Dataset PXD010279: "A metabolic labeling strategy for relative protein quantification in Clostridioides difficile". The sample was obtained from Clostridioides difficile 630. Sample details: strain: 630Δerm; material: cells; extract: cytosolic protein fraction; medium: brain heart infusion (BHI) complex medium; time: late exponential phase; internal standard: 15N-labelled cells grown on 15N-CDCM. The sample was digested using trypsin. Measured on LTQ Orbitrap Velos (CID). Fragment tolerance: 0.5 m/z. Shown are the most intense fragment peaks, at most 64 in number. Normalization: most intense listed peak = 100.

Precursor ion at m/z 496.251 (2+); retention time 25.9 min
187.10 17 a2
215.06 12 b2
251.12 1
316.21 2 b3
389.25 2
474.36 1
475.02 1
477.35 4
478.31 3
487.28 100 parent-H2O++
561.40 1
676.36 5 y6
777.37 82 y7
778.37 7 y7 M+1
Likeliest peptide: TLTDEDVAK
Probability: 0.90
Modifications: none
Chemical formula: C41H70N10O18
Theoretical neutral mass: 990.4870 Da
Bonds covered: 2 of 8
Species: Clostridioides difficile
Residues whose order the peaks leave open: T1-L2, D4-K9